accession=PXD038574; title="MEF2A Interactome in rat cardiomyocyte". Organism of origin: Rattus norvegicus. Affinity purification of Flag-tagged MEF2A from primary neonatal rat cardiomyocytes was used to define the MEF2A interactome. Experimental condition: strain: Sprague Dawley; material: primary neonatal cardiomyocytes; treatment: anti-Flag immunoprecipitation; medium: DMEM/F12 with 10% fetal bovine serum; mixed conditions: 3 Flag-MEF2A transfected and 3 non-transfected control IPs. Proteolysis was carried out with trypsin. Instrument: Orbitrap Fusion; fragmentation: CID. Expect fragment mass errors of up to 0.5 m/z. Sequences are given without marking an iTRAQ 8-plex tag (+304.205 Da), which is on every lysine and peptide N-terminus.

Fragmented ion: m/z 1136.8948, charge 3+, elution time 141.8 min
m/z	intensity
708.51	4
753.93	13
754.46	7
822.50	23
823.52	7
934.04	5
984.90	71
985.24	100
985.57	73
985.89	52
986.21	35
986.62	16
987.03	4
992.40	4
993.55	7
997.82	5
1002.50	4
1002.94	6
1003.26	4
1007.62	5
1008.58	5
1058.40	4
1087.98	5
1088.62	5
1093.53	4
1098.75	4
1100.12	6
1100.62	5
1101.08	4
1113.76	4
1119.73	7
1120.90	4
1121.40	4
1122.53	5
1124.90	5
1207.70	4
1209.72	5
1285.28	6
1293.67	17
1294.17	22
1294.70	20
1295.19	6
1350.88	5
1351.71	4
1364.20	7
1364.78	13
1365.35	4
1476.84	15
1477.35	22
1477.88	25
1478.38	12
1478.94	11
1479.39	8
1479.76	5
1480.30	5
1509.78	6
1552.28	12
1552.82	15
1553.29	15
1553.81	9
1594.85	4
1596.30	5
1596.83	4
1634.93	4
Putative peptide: SGPFGQIFRPDNFVFGQSGAGN[+0.9840]NWAK with an M+1 precursor
Estimated confidence: 0.70
Other contenders: SGPFGQIFRPDNFVFGQ[+0.9840]SGAGN[+0.9840]NWAK (0.10); other (0.20)
Either deamidation, or the instrument picked a heavier isotope.
Peaks accounted for under the best match:
| m/z | ion |
|---|---|
| 708.51 | y3 |
| 822.50 | y4 |
| 1122.53 | y8 |
| 1294.70 | b9 |
| 753.93 | b11++ |
| 934.04 | b14++ |
| 1007.62 | b15++ |
| 1100.12 | b17++ |
| 1207.70 | b20++ |
| 1293.67 | b22++ |
| 1350.88 | b23++ |
| 823.52 | y4 13C |